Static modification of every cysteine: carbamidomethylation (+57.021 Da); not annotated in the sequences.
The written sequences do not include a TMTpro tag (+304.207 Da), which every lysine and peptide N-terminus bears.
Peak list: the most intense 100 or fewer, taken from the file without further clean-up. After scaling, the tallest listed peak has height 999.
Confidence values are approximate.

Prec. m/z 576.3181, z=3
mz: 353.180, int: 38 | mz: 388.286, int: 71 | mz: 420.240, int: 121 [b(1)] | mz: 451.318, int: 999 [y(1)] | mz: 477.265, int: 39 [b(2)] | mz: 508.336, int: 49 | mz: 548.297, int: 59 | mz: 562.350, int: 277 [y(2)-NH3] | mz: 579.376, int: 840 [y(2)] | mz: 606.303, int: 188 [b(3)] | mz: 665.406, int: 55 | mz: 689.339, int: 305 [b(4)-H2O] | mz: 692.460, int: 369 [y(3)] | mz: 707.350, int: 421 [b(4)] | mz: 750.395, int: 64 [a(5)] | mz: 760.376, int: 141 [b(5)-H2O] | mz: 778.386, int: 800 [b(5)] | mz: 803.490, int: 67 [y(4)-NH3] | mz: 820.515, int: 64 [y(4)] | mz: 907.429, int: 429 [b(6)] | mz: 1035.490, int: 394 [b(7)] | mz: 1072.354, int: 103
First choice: N(+0.98)GETAEQLQK (99%)
Modified residues: deamidation on N1
Monoisotopic mass: 1725.9394 Da
Intensity explained: 94%
Organism: Homo sapiens
Precursor neutral mass: 1725.932 Da
Order taken from the database: none

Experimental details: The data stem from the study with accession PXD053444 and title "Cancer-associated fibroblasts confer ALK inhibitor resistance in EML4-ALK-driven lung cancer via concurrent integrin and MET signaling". The origin of the sample is Homo sapiens. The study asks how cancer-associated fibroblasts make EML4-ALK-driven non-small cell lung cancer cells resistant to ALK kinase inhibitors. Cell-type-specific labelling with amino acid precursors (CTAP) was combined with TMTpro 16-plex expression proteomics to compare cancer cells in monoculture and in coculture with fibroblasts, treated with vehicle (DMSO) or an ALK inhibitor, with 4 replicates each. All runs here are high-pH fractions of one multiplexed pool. enzyme=trypsin. Acquired on Q Exactive.